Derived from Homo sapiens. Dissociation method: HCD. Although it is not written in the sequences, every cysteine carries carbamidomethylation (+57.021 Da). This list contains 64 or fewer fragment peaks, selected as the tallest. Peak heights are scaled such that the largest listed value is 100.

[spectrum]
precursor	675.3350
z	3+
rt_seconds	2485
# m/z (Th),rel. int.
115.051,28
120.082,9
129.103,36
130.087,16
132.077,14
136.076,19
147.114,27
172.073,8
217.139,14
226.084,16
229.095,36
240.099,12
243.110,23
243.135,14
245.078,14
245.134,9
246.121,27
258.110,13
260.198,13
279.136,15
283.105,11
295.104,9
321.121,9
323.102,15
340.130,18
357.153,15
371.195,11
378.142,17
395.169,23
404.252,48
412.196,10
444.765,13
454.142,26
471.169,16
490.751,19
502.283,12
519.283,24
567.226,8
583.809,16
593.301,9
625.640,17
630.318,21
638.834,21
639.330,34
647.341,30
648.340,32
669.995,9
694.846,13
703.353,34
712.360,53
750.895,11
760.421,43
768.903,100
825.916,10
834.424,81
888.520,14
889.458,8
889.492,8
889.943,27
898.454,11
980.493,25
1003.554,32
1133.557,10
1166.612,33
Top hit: GGNQMLEQYDKLQDGSIK
Probability: 99%
PTMs: none
Formula: C85H138N24O31S
Error: +7.5 ppm
Explained intensity: 72%
Backbone bonds with an ion: 14 of 17
Protein match: Protein-L-isoaspartate(D-aspartate) O-methyltransferase (PCMT1, P22061)
Organism: Homo sapiens
Measured neutral mass: 2022.983 Da
Order taken from the database: E7-Q8, G15-S16
Fragment matches: b2 (115.05), y1-H2O (129.10), y1-NH3 (130.09), Imm-Y (136.08), y1 (147.11), int(GN) (172.07), int(ML-CO) (217.14), b3 (229.10), int(EQ-H2O) (240.10), int(NQ) (243.11), int(LE) (243.14), int(ML) (245.13), int(EQ) (258.11), y2 (260.20), b4-NH3 (340.13), b4 (357.15), int(LEQ) (371.20), y4 (404.25), y8^2 (444.77), b5-NH3 (471.17), y9^2 (502.28), y5 (519.28), y10^2 (583.81), y6-NH3 (630.32), y11-H2O^2 (638.83), y11-NH3^2 (639.33), y6 (647.34), y12-H2O^2 (703.35), y12^2 (712.36), y7 (760.42), y13^2 (768.90), y14-NH3^2 (825.92), y14^2 (834.42), y8 (888.52), y15-NH3^2 (889.94), y15^2 (898.45), y9 (1003.55), y10 (1166.61)